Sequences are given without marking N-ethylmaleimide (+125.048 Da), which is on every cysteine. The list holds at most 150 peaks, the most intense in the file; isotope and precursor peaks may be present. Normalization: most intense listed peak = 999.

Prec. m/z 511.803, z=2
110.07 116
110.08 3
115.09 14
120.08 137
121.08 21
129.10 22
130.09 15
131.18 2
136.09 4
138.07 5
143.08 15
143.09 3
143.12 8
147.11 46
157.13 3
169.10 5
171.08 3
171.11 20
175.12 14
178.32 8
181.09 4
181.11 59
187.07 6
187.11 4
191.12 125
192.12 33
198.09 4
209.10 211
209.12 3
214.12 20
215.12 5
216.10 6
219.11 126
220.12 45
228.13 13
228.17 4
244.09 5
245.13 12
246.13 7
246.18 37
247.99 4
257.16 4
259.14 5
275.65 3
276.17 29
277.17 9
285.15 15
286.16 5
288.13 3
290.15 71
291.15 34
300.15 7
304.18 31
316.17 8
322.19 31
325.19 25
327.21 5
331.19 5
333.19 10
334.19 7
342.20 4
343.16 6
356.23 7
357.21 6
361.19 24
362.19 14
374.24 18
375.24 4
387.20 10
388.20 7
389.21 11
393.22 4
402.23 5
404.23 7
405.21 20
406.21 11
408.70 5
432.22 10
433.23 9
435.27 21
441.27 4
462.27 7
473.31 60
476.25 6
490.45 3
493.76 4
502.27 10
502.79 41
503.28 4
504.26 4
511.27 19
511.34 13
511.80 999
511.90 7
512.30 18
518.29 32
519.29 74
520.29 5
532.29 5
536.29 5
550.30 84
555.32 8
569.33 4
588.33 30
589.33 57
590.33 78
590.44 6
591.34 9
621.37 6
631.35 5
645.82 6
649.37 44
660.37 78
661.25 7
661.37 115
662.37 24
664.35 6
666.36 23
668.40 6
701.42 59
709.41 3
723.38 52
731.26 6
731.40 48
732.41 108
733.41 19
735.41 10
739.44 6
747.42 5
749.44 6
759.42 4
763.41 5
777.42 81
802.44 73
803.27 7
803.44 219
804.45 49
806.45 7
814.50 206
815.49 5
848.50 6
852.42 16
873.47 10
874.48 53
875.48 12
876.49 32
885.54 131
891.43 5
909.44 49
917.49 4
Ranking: {"HALIDVQVK": 0.99}
Intensity explained: 51%; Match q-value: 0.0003; Observed mass: 1021.591 Da
Interpreted peaks: [(110.07, "imm H"), (129.10, "y1-H2O"), (130.09, "y1-NH3"), (147.11, "y1"), (181.11, "a2"), (209.10, "b2"), (228.13, "internal VQ"), (228.17, "y2-H2O"), (246.18, "y2"), (275.65, "b5^2"), (304.18, "b3-H2O"), (322.19, "b3"), (325.19, "b6^2"), (342.20, "internal LID"), (343.16, "internal DVQ"), (357.21, "y3-NH3"), (374.24, "y3"), (375.24, "y3 M+1"), (389.21, "b7^2"), (435.27, "b4"), (473.31, "y4"), (502.79, "prec-H2O^2"), (511.80, "prec^2"), (512.30, "prec^2 M+1"), (532.29, "b5-H2O"), (550.30, "b5"), (588.33, "y5"), (621.37, "a6"), (631.35, "b6-H2O"), (649.37, "b6"), (701.42, "y6"), (759.42, "b7-H2O"), (777.42, "b7"), (814.50, "y7"), (848.50, "a8"), (876.49, "b8"), (885.54, "y8")]
Another precursor seems to contribute: FAAAAALETR, 2+, precursor 510.78. Ions: y1 175.12, b2 219.11, y2 276.17, b3 290.15, b4 361.19, y3 405.21, b5 432.22, y4 518.29, y5 589.33, y6 660.37, y7 731.40, y8 802.44

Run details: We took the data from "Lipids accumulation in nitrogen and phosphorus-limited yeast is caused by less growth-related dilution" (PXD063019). Species in the dataset: Yarrowia lipolytica and Rhodotorula toruloides. Recorded for this sample: strain: IFO0880; material: cells; method: label-free data-dependent acquisition, Orbitrap Fusion Lumos. Proteolytic enzyme: trypsin. Fragment ions were generated by HCD.